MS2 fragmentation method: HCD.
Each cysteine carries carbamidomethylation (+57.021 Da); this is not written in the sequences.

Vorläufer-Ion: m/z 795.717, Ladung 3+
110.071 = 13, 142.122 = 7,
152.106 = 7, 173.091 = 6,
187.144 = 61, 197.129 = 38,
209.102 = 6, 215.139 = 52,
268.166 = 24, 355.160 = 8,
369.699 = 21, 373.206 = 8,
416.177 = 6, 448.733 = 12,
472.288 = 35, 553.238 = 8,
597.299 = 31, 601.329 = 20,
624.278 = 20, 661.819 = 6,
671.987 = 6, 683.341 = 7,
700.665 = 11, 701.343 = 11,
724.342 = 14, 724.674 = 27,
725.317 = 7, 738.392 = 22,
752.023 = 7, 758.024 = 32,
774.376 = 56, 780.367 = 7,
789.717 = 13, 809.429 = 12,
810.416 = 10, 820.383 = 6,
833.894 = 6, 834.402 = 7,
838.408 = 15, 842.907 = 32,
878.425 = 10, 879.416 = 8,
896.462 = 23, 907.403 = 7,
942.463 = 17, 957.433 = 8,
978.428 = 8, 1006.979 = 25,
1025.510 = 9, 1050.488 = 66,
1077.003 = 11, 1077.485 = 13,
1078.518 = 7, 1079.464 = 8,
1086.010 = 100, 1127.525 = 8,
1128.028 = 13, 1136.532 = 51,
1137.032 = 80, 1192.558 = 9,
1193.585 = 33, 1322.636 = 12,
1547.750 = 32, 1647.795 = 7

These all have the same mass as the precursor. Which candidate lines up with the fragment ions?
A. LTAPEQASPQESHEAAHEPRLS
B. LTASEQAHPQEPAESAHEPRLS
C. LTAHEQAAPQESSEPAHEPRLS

B, that is, LTASEQAHPQEPAESAHEPRLS. b and y ions that find a matching peak: 10 for A, 27 for B and 10 for C.

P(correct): 99%
What each peak is: 110.071 -> Imm-H; 173.091 -> int(TA); 187.144 -> a2; 197.129 -> b2-18; 209.102 -> int(AH); 215.139 -> b2; 268.166 -> b3-18; 355.160 -> int(PQE); 369.699 -> y6^2+; 373.206 -> b4; 416.177 -> int(ASEQ); 448.733 -> y8^2+; 472.288 -> y4; 597.299 -> y11^2+; 601.329 -> y5; 661.819 -> y12^2+; 683.341 -> b7-18; 700.665 -> y19^3+; 701.343 -> b7; 724.342 -> y20^3+; 724.674 -> y20^3+ isotope; 738.392 -> y6; 758.024 -> y21^3+; 774.376 -> y14^2+; 789.717 -> p-18^3+; 809.429 -> y7; 810.416 -> a8; 833.894 -> y15-18^2+; 834.402 -> y15-17^2+; 838.408 -> b8; 842.907 -> y15^2+; 878.425 -> y16^2+; 896.462 -> y8; 942.463 -> y17^2+; 957.433 -> b18^2+; 1006.979 -> y18^2+; 1025.510 -> y9; 1050.488 -> y19^2+; 1077.003 -> y20-18^2+; 1077.485 -> y20-17^2+; 1078.518 -> y10-18; 1086.010 -> y20^2+; 1127.525 -> y21-18^2+; 1128.028 -> y21-17^2+; 1136.532 -> y21^2+; 1137.032 -> y21^2+ isotope; 1192.558 -> b11; 1193.585 -> y11; 1322.636 -> y12; 1547.750 -> y14